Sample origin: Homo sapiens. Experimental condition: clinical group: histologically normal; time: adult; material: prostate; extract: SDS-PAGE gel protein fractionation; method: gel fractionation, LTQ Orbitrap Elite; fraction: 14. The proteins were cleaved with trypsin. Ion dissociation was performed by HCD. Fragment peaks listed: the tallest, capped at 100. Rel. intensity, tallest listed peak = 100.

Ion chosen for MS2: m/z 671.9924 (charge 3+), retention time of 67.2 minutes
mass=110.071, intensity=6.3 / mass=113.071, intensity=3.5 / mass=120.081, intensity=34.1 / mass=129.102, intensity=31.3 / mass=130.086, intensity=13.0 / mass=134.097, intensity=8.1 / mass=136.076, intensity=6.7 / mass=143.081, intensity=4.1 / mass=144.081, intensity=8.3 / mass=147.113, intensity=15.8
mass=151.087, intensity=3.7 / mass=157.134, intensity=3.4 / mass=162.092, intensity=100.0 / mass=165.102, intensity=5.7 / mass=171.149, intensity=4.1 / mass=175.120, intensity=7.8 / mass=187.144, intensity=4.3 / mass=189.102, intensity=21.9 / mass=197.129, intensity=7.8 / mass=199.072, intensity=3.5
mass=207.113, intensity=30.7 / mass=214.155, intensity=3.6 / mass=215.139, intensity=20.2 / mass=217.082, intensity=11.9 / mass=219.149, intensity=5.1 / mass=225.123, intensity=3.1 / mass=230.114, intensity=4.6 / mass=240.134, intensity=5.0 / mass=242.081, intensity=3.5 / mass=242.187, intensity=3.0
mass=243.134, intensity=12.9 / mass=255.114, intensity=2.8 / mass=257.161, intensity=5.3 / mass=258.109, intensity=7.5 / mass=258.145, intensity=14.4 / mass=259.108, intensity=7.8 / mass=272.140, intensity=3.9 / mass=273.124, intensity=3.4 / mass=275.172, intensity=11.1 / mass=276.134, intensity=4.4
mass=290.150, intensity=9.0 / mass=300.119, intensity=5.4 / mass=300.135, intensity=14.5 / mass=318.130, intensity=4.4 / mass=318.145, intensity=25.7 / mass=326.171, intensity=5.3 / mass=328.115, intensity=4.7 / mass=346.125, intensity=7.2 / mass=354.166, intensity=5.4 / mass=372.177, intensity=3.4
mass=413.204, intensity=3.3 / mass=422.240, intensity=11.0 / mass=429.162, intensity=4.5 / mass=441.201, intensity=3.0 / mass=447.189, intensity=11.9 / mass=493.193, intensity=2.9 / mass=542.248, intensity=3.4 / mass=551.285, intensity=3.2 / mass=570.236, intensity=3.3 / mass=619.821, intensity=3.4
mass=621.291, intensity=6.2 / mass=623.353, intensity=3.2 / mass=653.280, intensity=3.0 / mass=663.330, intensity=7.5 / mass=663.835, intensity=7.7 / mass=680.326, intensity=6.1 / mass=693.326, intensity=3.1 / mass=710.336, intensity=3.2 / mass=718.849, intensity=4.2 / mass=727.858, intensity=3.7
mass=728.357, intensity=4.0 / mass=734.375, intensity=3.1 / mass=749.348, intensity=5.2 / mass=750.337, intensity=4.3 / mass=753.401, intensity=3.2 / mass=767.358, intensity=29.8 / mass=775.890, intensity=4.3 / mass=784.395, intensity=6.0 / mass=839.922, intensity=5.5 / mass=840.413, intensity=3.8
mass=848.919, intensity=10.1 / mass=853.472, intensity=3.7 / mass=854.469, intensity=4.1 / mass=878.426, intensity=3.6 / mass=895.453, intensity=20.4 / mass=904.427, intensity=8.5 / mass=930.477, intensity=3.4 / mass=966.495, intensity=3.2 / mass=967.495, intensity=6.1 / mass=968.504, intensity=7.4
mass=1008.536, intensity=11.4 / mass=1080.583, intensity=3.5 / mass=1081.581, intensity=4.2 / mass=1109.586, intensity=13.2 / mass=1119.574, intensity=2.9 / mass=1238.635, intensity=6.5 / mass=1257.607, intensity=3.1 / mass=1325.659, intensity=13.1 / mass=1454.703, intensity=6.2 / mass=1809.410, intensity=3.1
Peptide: [+42.0106]-FQELESETLKSEEFQK
Probability: 99%
Monoisotopic mass: 2012.9579 Da
Precursor error: -1.2 ppm
Backbone bonds with an ion: 14 of 15
Protein: Prostatic acid phosphatase (ACP3, P15309)
Position in protein: 164-179
Species: Homo sapiens
Order taken from the database: F1-Q2
Fragment assignments: F immonium 120.08, y1-H2O 129.10, y1-NH3 130.09, y1 147.11, a1 162.09, internal-TL-CO 187.14, internal-TL-H2O 197.13, internal-ES-H2O 199.07, internal-TL 215.14, internal-ES 217.08, internal-EL-H2O 225.12, internal-QE-CO 230.11, internal-LK 242.19, internal-EL 243.13, y2-H2O 257.16, internal-QE 258.11, y2-NH3 258.15, y2 275.17, internal-FQ 276.13, a2 290.15, internal-SET-H2O 300.12, b2-H2O 300.14, internal-SET 318.13, b2 318.15, internal-ESE-H2O 328.12, internal-ESE 346.13, internal-ELE-H2O 354.17, internal-ELE 372.18, y3 422.24, b3 447.19, internal-SEEF 493.19, y4 551.29, y10^2+ 619.82, y11^2+ 663.33, y11^2+ isotope 663.84, y5 680.33, y12-H2O^2+ 718.85, y12^2+ 727.86, y12^2+ isotope 728.36, y6-H2O 749.35, y6-NH3 750.34, y6 767.36, y13-NH3^2+ 775.89, y13^2+ 784.40, y14-H2O^2+ 839.92, y14-NH3^2+ 840.41, y14^2+ 848.92, y7-NH3 878.43, y7 895.45, y15-NH3^2+ 904.43, y8 1008.54, y9 1109.59, y10 1238.64, y11 1325.66, y12 1454.70